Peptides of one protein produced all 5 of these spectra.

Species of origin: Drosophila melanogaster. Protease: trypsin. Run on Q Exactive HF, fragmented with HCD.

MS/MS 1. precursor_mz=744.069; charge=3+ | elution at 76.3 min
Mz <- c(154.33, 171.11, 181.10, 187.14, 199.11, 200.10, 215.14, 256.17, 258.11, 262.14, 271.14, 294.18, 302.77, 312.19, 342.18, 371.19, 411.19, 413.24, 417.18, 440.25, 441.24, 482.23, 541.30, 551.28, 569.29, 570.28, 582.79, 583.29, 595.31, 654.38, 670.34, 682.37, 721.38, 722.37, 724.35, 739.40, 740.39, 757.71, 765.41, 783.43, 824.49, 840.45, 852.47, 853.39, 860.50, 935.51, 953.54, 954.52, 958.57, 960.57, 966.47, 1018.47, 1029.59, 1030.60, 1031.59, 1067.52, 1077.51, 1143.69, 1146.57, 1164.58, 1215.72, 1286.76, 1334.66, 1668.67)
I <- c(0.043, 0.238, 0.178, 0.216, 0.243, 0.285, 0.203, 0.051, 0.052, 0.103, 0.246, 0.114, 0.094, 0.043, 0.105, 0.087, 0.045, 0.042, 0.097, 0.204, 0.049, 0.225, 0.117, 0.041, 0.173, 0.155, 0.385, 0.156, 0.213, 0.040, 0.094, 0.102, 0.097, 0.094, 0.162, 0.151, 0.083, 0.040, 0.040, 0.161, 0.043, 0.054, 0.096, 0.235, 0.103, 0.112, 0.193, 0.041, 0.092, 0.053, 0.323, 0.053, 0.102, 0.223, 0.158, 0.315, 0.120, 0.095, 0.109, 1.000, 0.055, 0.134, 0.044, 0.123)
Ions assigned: 262.14 -> y2 +DK; 482.23 -> y4 +GY; 595.31 -> y5 +L; 724.35 -> y6 +E; 853.39 -> y7 +E; 966.47 -> y8 +I; 1067.52 -> y9 +T; 1164.58 -> y10 +P; 582.79 -> y10^2; 1334.66 -> y12 +GI; 215.14 -> b2 +IT; 312.19 -> b3 +P; 413.24 -> b4 +T; 654.38 -> b6 +LQ; 783.43 -> b7 +E; 953.54 -> b9 +LG; 1146.57 -> y10-H2O; 294.18 -> b3-H2O; 765.41 -> b7-H2O; 935.51 -> b9-H2O; 187.14 -> a2; 171.11 -> int. LG; 181.10 -> int. TP-H2O; 199.11 -> int. TP; 258.11 -> int. QE; 371.19 -> int. LQE; 440.25 -> int. PTLQ; 441.24 -> int. PTIE; 569.29 -> int. PTLQE; 570.28 -> int. PTIEE; 682.37 -> int. PTLQEL
Match: ITPTLQELGIPTIEELGYDK (prob. 99%)

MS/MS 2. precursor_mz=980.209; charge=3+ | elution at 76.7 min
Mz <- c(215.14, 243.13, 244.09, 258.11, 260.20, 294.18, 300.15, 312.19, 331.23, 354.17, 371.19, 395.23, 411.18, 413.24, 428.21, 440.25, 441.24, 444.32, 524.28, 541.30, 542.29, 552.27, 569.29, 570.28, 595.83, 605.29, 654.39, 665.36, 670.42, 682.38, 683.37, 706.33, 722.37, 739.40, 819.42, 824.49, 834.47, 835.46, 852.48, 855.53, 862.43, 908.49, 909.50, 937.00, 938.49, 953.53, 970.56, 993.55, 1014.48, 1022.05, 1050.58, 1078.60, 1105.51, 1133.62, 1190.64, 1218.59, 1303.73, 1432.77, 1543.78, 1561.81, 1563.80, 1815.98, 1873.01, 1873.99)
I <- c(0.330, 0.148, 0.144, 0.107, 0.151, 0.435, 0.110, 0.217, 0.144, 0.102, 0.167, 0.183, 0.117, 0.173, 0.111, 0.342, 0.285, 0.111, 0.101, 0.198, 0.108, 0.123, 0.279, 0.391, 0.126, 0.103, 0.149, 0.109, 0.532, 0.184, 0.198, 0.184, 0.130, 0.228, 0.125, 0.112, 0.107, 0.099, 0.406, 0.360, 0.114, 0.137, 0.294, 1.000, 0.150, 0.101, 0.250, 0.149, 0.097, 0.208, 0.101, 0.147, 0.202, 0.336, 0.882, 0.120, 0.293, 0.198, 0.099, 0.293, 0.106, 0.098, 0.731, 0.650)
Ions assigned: 260.20 -> y2 +LK; 331.23 -> y3 +A; 444.32 -> y4 +L; 670.42 -> y6 +PE; 855.53 -> y7 +K[Carbamidomethyl]; 970.56 -> y8 +D; 1133.62 -> y9 +Y; 1190.64 -> y10 +G; 595.83 -> y10^2; 1303.73 -> y11 +L; 1432.77 -> y12 +E; 1561.81 -> y13 +E; 1873.01 -> y16 +PTI; 937.00 -> y16^2; 993.55 -> y17^2 +I; 1022.05 -> y18^2 +G; 1078.60 -> y19^2 +L; 215.14 -> b2 +IT; 312.19 -> b3 +P; 413.24 -> b4 +T; 654.39 -> b6 +LQ; 953.53 -> b9 +ELG; 1543.78 -> y13-H2O; 294.18 -> b3-H2O; 395.23 -> b4-H2O; 243.13 -> int. EL; 258.11 -> int. QE; 300.15 -> int. TPT; 371.19 -> int. LQE; 428.21 -> int. QELG; 440.25 -> int. PTLQ; 441.24 -> int. PTIE; 569.29 -> int. PTLQE; 570.28 -> int. PTIEE; 682.38 -> int. PTLQEL
Match: ITPTLQELGIPTIEELGYDK[Carbamidomethyl]PELALK (prob. 90%)

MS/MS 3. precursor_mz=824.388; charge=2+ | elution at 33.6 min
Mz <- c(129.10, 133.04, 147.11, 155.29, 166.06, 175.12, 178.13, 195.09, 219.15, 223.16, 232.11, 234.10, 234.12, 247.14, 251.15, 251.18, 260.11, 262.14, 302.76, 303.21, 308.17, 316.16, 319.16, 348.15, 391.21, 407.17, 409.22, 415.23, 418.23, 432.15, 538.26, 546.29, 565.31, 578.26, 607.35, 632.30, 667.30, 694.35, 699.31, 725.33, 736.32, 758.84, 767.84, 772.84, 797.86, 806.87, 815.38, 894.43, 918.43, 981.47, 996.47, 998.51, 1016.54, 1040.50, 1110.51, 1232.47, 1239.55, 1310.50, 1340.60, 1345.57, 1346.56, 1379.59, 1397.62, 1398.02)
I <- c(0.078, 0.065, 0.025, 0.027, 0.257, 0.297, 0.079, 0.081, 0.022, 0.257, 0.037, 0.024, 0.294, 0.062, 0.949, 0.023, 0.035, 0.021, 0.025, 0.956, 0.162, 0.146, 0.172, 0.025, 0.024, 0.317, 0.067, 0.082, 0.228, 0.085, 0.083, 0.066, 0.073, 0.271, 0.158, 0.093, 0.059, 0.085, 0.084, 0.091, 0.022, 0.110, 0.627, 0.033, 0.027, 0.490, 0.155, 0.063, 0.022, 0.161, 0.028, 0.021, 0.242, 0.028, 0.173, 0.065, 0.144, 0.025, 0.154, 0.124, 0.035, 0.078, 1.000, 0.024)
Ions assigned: 175.12 -> y1 +R; 303.21 -> y2 +K; 565.31 -> y4 +FD; 694.35 -> y5 +E; 894.43 -> y7 +AE; 981.47 -> y8 +S; 1110.51 -> y9 +E; 1239.55 -> y10 +E; 1340.60 -> y11 +T; 1397.62 -> y12 +G; 699.31 -> y12^2; 767.84 -> y13^2 +H; 251.15 -> b2 +LH; 308.17 -> b3 +G; 409.22 -> b4 +T; 538.26 -> b5 +E; 667.30 -> b6 +E; 758.84 -> y13-H2O^2; 391.21 -> b4-H2O; 736.32 -> b7-H2O; 223.16 -> a2; 815.38 -> precursor-H2O^2; 195.09 -> int. HG
Match: LHGTEESAEEFDKR (prob. 99%)

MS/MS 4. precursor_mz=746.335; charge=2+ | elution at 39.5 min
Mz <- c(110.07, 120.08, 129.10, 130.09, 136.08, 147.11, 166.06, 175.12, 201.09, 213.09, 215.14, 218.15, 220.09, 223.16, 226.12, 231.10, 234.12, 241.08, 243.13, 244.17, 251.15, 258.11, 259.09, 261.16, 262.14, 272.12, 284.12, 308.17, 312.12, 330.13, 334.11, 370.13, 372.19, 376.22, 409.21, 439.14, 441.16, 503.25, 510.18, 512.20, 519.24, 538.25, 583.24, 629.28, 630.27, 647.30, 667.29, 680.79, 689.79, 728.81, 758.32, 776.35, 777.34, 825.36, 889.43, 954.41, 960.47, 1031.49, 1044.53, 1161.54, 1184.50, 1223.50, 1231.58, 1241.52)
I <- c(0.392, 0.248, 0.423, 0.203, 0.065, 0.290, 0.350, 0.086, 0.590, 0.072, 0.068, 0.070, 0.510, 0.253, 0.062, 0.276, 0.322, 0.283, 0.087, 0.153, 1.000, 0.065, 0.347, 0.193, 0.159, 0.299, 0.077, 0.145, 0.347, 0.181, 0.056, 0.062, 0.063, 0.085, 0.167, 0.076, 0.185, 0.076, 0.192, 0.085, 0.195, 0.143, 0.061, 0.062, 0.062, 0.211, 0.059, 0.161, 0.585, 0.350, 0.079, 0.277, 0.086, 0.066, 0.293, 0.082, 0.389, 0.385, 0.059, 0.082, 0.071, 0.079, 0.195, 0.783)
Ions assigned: 147.11 -> y1 +K; 262.14 -> y2 +D; 409.21 -> y3 +F; 538.25 -> y4 +E; 1184.50 -> y10; 1241.52 -> y11 +G; 689.79 -> y12^2 +H; 251.15 -> b2 +LH; 308.17 -> b3 +G; 667.29 -> b6 +TEE; 825.36 -> b8 +SA; 954.41 -> b9 +E; 129.10 -> y1-H2O; 130.09 -> y1-NH3; 1223.50 -> y11-H2O; 680.79 -> y12-H2O^2; 223.16 -> a2; 312.12 -> int. AEE-H2O; 330.13 -> int. AEE; 110.07 -> imm H; 120.08 -> imm F
Match: LHGTEESAEEFDK (prob. 99%)

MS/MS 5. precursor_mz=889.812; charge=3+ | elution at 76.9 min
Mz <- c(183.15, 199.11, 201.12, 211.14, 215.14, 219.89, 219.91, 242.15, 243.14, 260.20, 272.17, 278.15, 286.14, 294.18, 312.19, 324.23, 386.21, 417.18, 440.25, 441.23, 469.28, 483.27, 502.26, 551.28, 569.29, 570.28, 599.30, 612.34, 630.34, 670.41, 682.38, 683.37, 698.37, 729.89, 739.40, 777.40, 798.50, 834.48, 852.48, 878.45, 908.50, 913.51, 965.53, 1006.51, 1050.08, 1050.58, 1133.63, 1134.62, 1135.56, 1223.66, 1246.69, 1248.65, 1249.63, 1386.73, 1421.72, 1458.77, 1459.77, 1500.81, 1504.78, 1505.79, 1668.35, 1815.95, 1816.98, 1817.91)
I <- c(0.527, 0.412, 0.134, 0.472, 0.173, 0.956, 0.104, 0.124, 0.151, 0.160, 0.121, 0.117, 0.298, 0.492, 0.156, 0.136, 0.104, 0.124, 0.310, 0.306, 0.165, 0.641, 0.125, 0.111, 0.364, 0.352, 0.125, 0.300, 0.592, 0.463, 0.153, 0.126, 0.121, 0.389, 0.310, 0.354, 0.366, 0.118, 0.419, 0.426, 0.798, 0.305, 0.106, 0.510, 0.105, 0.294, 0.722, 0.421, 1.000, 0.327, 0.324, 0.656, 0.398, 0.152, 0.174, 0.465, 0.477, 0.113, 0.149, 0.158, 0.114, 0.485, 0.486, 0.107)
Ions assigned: 260.20 -> y2 +LK; 670.41 -> y6; 798.50 -> y7 +K; 1133.63 -> y10 +GYD; 1246.69 -> y11 +L; 1504.78 -> y13 +EE; 1815.95 -> y16 +PTI; 908.50 -> y16^2; 1050.08 -> y19^2 +LGI; 199.11 -> b2 +PT; 312.19 -> b3 +L; 440.25 -> b4 +Q; 569.29 -> b5 +E; 682.38 -> b6 +L; 739.40 -> b7 +G; 852.48 -> b8 +I; 1050.58 -> b10 +PT; 294.18 -> b3-H2O; 551.28 -> b5-H2O; 834.48 -> b8-H2O; 441.23 -> int. PTIE; 570.28 -> int. PTIEE; 1505.79 -> y13+i
Match: PTLQELGIPTIEELGYDKPELALK (prob. 90%)

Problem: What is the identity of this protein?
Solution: Cytochrome c oxidase subunit 5A, mitochondrial (COX5A, Q94514).

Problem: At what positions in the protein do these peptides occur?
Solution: LHGTEESAEEFDK (30-42), LHGTEESAEEFDKR (30-43), ITPTLQELGIPTIEELGYDK (119-138), ITPTLQELGIPTIEELGYDKPELALK (119-144), PTLQELGIPTIEELGYDKPELALK (121-144).

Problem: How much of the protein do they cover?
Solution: Coverage = 40/149 residues = 27%.